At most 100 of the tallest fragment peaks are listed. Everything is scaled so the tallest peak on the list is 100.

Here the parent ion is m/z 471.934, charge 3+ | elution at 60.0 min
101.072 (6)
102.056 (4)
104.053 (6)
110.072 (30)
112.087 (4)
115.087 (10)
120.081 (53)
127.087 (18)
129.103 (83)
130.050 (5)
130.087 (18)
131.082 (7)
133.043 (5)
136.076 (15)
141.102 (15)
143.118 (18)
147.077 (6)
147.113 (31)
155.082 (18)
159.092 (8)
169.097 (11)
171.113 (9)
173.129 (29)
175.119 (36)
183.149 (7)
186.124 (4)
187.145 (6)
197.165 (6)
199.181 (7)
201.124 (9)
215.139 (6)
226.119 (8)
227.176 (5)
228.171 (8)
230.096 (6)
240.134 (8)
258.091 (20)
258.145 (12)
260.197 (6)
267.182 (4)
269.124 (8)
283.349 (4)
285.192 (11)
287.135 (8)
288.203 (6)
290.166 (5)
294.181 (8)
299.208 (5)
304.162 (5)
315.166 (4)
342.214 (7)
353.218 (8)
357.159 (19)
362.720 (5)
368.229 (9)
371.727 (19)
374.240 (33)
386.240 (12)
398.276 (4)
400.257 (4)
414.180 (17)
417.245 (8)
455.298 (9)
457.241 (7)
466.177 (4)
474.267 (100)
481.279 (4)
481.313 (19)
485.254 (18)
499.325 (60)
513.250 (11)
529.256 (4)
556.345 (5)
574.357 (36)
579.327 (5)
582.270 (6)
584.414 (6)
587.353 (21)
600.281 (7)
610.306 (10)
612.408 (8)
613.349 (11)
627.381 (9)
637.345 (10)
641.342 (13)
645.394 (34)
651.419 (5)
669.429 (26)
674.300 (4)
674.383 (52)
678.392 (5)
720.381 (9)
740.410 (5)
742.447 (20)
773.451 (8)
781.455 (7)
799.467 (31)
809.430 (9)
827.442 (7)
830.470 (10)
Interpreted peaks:
102.06,E immonium
112.09,R-NH3 immonium
133.04,C(cam) immonium
175.12,y1
228.17,b2
240.13,internal-SIG-H2O
258.15,internal-SIG
287.14,y2-NH3
294.18,y5++
304.16,y2
357.16,internal-VPC(cam)
414.18,internal-PC(cam)VG
417.25,y3
457.24,y4-NH3
474.27,y4
485.25,b4
513.25,internal-PC(cam)VGV
587.35,y5
600.28,internal-PC(cam)VGVS
613.35,a6
641.34,b6
674.38,y6
740.41,b7
773.45,y7
809.43,b8-H2O
827.44,b8
830.47,y8
Putative peptide: KVPC(cam)VGVSIGIER (prob. 0.99)
Chemical formula: C61H108N18O18S
Calculated mass: 1412.7810 Da
Share of listed intensity explained: 30%
Bond coverage: 10 of 12
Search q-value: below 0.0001
Protein: histidine--tRNA ligase (hars, A0A8C4DQP7)
Protein positions: 415-427
Taxon: Dicentrarchus labrax
Precursor neutral mass: 1412.780 Da
Stretches of unproven order: K1-V2, P3-C4

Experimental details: Source organism: Dicentrarchus labrax. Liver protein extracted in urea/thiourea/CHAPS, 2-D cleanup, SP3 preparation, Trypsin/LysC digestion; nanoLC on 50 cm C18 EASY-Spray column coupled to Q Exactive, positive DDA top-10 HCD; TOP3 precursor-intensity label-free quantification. Conditions of this sample: material: liver; time: 85 days of feeding. Proteins were digested with trypsin. Instrument: Q Exactive.